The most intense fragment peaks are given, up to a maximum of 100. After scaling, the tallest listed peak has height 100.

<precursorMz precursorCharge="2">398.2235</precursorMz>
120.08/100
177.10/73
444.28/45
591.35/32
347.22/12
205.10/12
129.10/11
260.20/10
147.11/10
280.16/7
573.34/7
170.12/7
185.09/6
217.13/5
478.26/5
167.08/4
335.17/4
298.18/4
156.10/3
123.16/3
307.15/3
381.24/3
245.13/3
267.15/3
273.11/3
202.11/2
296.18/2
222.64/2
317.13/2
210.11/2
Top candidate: GFFPSLK, very high
Modified residues: none; Molecular formula: C40H58N8O9; Calculated monoisotopic mass: 794.4327 Da; Residues whose order the peaks leave open: G1-F2, P4-S5
Peaks accounted for: 147.11 = y1, 260.20 = y2, 444.28 = y4, 222.64 = y4^2+, 591.35 = y5, 296.18 = y5^2+, 205.10 = b2, 129.10 = y1-H2O, 573.34 = y5-H2O, 177.10 = a2, 167.08 = PS-H2O internal, 185.09 = PS internal, 217.13 = FP-CO internal, 245.13 = FP internal, 280.16 = PSL-H2O internal, 298.18 = PSL internal, 120.08 = F immonium

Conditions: Protein cleavage by trypsin.